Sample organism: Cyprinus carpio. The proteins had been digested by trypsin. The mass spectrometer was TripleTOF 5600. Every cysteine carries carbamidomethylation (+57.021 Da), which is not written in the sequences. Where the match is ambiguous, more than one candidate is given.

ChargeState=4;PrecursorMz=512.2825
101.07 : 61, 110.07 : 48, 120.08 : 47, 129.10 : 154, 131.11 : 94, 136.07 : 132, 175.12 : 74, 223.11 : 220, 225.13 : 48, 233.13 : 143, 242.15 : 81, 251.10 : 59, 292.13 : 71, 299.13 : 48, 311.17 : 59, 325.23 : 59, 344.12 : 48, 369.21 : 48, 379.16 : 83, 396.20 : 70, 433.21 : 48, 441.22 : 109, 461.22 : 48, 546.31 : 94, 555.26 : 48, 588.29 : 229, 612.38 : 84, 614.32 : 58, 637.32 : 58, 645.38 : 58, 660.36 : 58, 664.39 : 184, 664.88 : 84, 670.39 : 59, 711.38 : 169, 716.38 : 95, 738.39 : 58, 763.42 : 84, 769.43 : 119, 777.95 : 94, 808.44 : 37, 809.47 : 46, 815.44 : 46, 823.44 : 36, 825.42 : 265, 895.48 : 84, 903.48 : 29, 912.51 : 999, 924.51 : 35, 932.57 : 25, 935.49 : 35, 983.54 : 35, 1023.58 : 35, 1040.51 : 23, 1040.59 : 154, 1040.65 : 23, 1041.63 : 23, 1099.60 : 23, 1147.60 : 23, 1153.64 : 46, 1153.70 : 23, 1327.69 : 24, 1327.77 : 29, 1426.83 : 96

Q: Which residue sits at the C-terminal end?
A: Residue: arginine (R).

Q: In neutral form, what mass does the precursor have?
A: 2045.101 Da, found by subtracting 1.00728 from the m/z and multiplying the difference by 4.

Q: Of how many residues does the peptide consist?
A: Peptide length = 17 residues.

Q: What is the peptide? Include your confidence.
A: IQSYQVSSLKPVKFHER, secure

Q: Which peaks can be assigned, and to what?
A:
y1: 175.12
y3: 441.22
y4: 588.29
y5: 716.38
y6: 815.44
y7: 912.51
y8: 1040.59
y9: 1153.70
y11: 1327.77
y11(2+): 664.39
y12: 1426.83
y13(2+): 777.95
b2: 242.15
y7-NH3: 895.48
y8-NH3: 1023.58
y13-NH3(2+): 769.43
b2-NH3: 225.13
b3-H2O: 311.17
QSY internal: 379.16
Q immonium: 101.07
H immonium: 110.07
F immonium: 120.08
Y immonium: 136.07

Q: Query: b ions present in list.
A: b2.